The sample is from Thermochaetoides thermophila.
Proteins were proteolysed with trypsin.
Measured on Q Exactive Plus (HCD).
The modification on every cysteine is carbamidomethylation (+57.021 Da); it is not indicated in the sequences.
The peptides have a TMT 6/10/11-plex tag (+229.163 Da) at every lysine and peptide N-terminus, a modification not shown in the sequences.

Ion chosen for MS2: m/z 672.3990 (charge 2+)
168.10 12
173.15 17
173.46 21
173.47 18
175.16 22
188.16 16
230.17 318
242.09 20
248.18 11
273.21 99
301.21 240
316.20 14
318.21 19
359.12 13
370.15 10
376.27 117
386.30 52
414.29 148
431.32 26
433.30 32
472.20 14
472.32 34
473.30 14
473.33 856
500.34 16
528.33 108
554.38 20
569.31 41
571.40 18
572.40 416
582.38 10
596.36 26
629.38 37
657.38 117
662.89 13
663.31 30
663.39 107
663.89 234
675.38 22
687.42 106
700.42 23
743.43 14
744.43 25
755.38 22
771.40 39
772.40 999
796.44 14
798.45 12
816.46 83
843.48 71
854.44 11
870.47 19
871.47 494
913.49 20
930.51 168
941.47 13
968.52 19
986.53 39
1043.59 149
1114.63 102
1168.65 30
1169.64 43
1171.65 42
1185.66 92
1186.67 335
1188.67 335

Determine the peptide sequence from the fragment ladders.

At charge 2+, a precursor m/z of 672.3990 gives a neutral mass of 1342.783 Da.

y ladder (C-terminus first), start = water + proton (19.018):
y1 376.27: +357.25 = K(+229.16)
y2 473.33: +97.06 = P
y3 572.40: +99.07 = V
y4 687.42: +115.02 = D
y5 816.46: +129.04 = E
y6 930.51: +114.05 = N
y7 1043.59: +113.08 = L/I
The last y ion falls 300.20 short of MH+, which corresponds to A with the terminal +229.16

In the b series, reading runs from the N-terminus and begins at a proton (1.007):
b1 301.21: +300.20 = A with the terminal +229.16
b2 414.29: +113.08 = L/I
b3 528.33: +114.04 = N
b4 657.38: +129.05 = E
b5 772.40: +115.02 = D
b6 871.47: +99.07 = V
b7 968.52: +97.05 = P
How far from the last b ion to MH+ minus water? 357.26 = K(+229.16)

Calculated mass 1342.786 Da; matched peptide ALNEDVPK. These steps cannot tell L from I.

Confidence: almost certain, 99%
Peaks accounted for: tag ion = 230.17 | a1 = 273.21 | b1 = 301.21 | internal-NED = 359.12 | y1 = 376.27 | a2 = 386.30 | b2 = 414.29 | internal-LNED = 472.20 | y2 = 473.33 | a3 = 500.34 | b3 = 528.33 | y3-18 = 554.38 | y3 = 572.40 | a4 = 629.38 | b4 = 657.38 | precursor-18^2+ = 663.39 | precursor-17^2+ = 663.89 | y4 = 687.42 | b5-17 = 755.38 | b5 = 772.40 | y5-18 = 798.45 | y5 = 816.46 | a6 = 843.48 | b6-17 = 854.44 | b6 = 871.47 | y6-17 = 913.49 | y6 = 930.51 | b7 = 968.52 | y7 = 1043.59